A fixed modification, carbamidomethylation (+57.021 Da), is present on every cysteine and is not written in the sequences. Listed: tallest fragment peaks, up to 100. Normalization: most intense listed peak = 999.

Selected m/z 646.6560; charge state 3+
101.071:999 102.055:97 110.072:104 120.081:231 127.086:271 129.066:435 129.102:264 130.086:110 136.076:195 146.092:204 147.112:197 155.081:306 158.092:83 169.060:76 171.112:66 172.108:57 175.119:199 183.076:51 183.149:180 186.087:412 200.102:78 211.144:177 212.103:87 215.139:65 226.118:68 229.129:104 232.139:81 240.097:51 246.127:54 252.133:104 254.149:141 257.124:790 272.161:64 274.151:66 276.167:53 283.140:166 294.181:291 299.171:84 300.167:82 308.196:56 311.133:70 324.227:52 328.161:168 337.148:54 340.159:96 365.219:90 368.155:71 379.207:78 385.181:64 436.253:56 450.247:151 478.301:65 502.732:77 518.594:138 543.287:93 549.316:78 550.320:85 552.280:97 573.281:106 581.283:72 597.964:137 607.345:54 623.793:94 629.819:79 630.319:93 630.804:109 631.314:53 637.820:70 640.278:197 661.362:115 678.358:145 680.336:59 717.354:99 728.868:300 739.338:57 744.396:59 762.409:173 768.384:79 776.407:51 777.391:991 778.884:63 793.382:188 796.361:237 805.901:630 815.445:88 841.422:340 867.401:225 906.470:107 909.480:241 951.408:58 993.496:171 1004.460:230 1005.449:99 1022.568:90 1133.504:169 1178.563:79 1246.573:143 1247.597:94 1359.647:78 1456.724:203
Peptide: AGQAGPPLLEHAGVGCEFK
Match confidence: 99%
Lower-ranked matches: none found
Molecular formula: C85H132N24O26S | Theoretical neutral mass: 1936.9465 Da | Error: -0.2 ppm | Share of listed intensity explained: 68% | Backbone bonds with an ion: 16 of 18 | Species: Marchantia polymorpha | Precursor neutral mass: 1936.946 Da | Residues whose order the peaks leave open: A1-G2, C16-E17
Ions assigned:
  101.071 a2
  102.055 Imm-E
  110.072 Imm-H
  120.081 Imm-F
  127.086 int GP-CO
  129.066 b2
  129.102 y1-H2O
  130.086 y1-NH3
  147.112 y1
  155.081 int GP
  158.092 int GQ-CO
  172.108 int QA-CO
  183.149 int PL-CO
  186.087 int GQ
  200.102 int QA
  211.144 int PL
  226.118 int AGP
  229.129 a3
  240.097 b3-NH3
  252.133 int GPP
  257.124 b3
  294.181 y2
  300.167 a4
  308.196 int PPL
  311.133 b4-NH3
  324.227 int PLL
  328.161 b4
  365.219 int GPPL
  368.155 b5-NH3
  385.181 b5
  502.732 y9^2+
  550.320 int PPLLE
  623.793 y11^2+
  640.278 y5
  661.362 int PLLEHA
  678.358 b15^2+
  680.336 y12^2+
  728.868 y13^2+
  739.338 y6
  768.384 y14-H2O^2+
  777.391 y14^2+
  796.361 y7
  805.901 y15^2+
  841.422 y16^2+
  867.401 y8
  1004.460 y9
  1133.504 y10
  1246.573 y11
  1359.647 y12
  1456.724 y13

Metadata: Taxon: Marchantia polymorpha. For digestion, trypsin was used. Run on Q Exactive Plus, fragmented with HCD.